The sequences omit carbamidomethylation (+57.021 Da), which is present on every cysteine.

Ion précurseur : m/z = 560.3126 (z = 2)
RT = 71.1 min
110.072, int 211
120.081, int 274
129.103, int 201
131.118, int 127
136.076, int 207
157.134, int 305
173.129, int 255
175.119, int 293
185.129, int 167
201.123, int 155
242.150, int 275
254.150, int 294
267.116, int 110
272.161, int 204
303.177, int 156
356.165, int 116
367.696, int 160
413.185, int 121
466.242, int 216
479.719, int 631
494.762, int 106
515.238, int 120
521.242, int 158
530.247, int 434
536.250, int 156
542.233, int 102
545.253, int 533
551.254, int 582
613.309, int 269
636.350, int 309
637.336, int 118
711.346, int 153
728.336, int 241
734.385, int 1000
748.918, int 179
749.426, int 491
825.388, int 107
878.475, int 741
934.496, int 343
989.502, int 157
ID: LQELSFLNR 0.99
Modifications: none | Elemental formula: C50H82N14O15 | Calculated mass: 1118.6084 Da | Precursor mass error: +2.0 ppm | Bonds covered: 4 of 8 | Residues whose order the peaks leave open: L1-Q2, S5-N8
Fragment matches: y1 at 175.119, y5 at 636.350, y6 at 749.426, y7 at 878.475, b2 at 242.150, y8-NH3 at 989.502, y8-H2O^2 at 494.762, imm(F) at 120.081

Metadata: The sample was obtained from Moorella thermoacetica ATCC 39073. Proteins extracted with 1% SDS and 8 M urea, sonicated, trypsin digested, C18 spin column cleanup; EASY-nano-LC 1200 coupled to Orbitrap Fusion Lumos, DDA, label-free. The sample: strain: ATCC 39073. The enzyme used for digestion was trypsin. For these measurements the instrument was Orbitrap Fusion Lumos and fragmentation was done by HCD.